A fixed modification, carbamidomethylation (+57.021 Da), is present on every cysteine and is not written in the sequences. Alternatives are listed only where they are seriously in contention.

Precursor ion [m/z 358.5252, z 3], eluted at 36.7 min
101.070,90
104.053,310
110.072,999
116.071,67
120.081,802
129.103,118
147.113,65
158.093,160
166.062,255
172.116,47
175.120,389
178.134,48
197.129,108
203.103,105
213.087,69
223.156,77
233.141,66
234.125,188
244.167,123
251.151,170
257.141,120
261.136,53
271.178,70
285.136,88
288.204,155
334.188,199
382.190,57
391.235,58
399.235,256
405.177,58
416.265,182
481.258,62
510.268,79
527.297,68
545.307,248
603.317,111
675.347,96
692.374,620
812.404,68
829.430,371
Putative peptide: MIHFEQIR
Confidence: 99%
Other candidates: none close
PTMs: none
Elemental formula: C48H76N14O12S
Theoretical neutral mass: 1072.5488 Da
Mass error: +4.6 ppm
Share of listed intensity explained: 75%
Backbone bonds with an ion: 6 of 7
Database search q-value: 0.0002
From protein: RNA-binding protein KhpB N-terminal domain-containing protein (HMPREF9195_00322, A0AA87TH49)
Location: 1-8
Neutral mass: 1072.554 Da
Residues whose order the peaks leave open: M1-I2
Marked peaks: 175.120 = y(1), 288.204 = y(2), 416.265 = y(3), 545.307 = y(4), 692.374 = y(5), 829.430 = y(6), 382.190 = b(3), 158.093 = y(1)-NH3, 271.178 = y(2)-NH3, 399.235 = y(3)-NH3, 527.297 = y(4)-H2O, 675.347 = y(5)-NH3, 812.404 = y(6)-NH3, 223.156 = internal IH-CO, 251.151 = internal IH, 257.141 = internal HF-CO, 285.136 = internal HF, 405.177 = internal FEQ, 101.070 = Q immonium, 104.053 = M immonium, 110.072 = H immonium, 120.081 = F immonium

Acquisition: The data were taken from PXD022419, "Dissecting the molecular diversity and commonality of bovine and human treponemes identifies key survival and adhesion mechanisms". Sample conditions: material: cell pellet. Enzyme: trypsin. Instrument for these spectra: Q Exactive.